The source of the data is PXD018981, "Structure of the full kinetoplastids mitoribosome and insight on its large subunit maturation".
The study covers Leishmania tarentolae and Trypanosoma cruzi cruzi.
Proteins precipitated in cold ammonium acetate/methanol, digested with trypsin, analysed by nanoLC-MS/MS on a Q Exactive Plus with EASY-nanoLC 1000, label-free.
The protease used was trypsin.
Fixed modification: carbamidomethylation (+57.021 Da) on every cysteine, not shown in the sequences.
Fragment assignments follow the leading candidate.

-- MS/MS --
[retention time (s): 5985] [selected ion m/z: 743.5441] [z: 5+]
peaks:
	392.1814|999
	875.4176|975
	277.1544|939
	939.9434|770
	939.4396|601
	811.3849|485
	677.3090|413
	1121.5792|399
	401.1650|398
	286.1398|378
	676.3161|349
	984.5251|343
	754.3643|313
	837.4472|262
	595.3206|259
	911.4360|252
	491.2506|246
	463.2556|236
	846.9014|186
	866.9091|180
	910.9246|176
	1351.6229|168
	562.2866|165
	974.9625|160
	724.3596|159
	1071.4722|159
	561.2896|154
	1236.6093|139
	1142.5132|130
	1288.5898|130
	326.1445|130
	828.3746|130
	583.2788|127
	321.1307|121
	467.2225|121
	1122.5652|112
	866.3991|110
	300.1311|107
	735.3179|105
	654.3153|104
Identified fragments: b2 277.15 | internal-DVA 286.14 | internal-GANG 300.13 | internal-PNN 326.14 | b3 392.18 | internal-DVAD 401.17 | a4 463.26 | y3 467.22 | b4 491.25 | y8^2 561.29 | b5 562.29 | internal-PNNEK 583.28 | y4 595.32 | internal-PNNEKA 654.32 | y10^2 676.32 | b6 677.31 | y5 724.36 | y12^2 754.36 | y13^2 811.38 | y6 837.45 | y14^2 846.90 | y15-18^2 866.40 | y15-17^2 866.91 | y15^2 875.42 | y16^2 910.92 | y17^2 939.44 | y17^2 iso1 939.94 | y18^2 974.96 | y7 984.53 | y8 1121.58 | y9 1236.61 | y10 1351.62
Leading candidate: YIDVADPNNEKASSSSSAGAGANGVDDHFLEKYER
Match probability: 99%
Alternative assignments: none in contention
Molecular formula: C157H237N45O60
Calculated monoisotopic mass: 3712.6877 Da
Error: -1.0 ppm
Cleavages seen: 20 of 34
From protein: Uncharacterized protein (LtaPh_2719700, A0A640KKQ5)
Species: Leishmania tarentolae